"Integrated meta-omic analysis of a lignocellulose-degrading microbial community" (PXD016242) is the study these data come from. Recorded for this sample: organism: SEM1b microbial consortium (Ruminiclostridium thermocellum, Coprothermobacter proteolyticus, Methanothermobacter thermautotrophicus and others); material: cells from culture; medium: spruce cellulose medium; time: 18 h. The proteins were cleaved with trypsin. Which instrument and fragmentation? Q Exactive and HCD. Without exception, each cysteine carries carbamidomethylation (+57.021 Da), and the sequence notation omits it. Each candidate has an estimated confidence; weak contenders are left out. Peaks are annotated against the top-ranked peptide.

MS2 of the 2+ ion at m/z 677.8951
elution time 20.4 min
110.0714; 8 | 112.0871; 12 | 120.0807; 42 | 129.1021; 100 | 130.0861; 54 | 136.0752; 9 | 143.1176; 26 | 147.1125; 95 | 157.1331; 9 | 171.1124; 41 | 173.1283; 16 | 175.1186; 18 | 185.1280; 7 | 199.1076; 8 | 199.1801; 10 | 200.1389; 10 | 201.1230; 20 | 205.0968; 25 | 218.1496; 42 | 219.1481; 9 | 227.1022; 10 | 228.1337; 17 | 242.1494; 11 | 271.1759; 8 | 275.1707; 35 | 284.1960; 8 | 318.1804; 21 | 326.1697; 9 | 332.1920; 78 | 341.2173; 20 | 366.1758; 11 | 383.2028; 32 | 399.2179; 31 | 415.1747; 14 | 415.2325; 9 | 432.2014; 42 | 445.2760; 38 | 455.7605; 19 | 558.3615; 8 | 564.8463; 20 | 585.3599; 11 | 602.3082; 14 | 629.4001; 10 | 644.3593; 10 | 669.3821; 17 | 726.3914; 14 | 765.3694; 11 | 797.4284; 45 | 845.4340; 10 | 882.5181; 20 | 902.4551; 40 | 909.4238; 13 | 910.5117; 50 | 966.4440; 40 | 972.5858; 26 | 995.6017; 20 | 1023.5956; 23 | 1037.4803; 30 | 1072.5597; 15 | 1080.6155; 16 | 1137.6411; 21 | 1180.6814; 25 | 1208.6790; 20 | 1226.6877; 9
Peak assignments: Imm-R-NH3 112.0871, Imm-F 120.0807, y1-H2O 129.1021, y1-NH3 130.0861, int VA-CO 143.1176, y1 147.1125, int AI-CO 157.1331, int VA 171.1124, int AI 185.1280, a2 199.1076, y2-H2O 200.1389, y2-NH3 201.1230, y2 218.1496, b2 227.1022, int LGG 228.1337, y3 275.1707, int VAI 284.1960, int FVA 318.1804, y4 332.1920, int ILGG 341.2173, b3-NH3 366.1758, b3 383.2028, b7^2 399.2179, int PFVA 415.2325, y5 445.2760, b8^2 455.7605, y6 558.3615, y11^2 564.8463, y7 629.4001, precursor-NH3^2 669.3821, b6 726.3914, b7 797.4284, a8 882.5181, b8 910.5117, y10 972.5858, a9 995.6017, b9 1023.5956, b10 1080.6155, b11 1137.6411, a12 1180.6814, b12 1208.6790
Shortlist:
  PERPFVAILGGAK (confidence 99%)
Formula: C63H103N17O16
Monoisotopic mass: 1353.7769 Da
Intensity explained: 75%
Bond coverage: 9 of 12
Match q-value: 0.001
Cleavage: one end was not made by the enzyme
Residues the ladder does not order: P1-E2, P4-V6